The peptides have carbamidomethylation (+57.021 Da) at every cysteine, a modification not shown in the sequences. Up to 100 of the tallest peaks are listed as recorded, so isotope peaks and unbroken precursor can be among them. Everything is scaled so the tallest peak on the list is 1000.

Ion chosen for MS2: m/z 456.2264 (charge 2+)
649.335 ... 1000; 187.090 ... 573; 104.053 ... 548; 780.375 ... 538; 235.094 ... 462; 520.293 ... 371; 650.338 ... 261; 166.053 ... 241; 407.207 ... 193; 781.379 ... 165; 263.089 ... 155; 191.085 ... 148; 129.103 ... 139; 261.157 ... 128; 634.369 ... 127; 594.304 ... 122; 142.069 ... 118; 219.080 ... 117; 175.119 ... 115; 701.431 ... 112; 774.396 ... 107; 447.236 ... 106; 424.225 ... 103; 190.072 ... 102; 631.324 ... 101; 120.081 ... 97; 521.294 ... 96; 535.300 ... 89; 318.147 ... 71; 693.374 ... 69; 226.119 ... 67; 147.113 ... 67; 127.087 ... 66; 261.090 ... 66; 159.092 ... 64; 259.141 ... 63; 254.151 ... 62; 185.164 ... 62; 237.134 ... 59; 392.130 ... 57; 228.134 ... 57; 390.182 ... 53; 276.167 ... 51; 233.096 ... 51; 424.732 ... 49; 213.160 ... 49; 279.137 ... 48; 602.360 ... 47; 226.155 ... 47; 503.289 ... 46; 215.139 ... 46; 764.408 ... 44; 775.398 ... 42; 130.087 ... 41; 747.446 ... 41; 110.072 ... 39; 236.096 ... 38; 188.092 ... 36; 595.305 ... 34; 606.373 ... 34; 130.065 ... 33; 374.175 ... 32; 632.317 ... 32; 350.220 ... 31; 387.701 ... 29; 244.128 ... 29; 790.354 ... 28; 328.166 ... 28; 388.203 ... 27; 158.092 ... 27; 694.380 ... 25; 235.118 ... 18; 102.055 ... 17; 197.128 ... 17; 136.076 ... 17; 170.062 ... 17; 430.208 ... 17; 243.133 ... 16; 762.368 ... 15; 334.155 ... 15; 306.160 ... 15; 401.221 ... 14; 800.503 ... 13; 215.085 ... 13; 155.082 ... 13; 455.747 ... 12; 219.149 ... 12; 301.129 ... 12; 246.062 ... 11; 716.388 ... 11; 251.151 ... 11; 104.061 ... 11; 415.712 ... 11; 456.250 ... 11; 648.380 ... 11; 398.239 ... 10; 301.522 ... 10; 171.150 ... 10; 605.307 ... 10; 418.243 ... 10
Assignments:
y1: 147.11
y2: 261.16
y3: 447.24
y4: 594.30
y5: 693.37
y6: 764.41
b2: 219.08
b3: 318.15
y1-18: 129.10
y1-17: 130.09
y2-17: 244.13
y3-17: 430.21
b2-64: 155.08
b3-64: 254.15
b4-64: 401.22
a2: 191.09
precursor-64^2: 424.23
imm. M: 104.05
imm. F: 120.08
imm. W: 159.09
y4 isotope: 595.31
y5 isotope: 694.38
Proposed peptide: M(ox)AVFWNK (0.99)
Explained intensity: 23%
Backbone bonds with an ion: 6 of 6
Source protein: Endoplasmic reticulum transmembrane protein (BCAP29, E1C310)
Taxon: Gallus gallus
Residues the ladder does not order: none

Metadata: enzyme=trypsin. How were the spectra acquired? On Q Exactive, using HCD.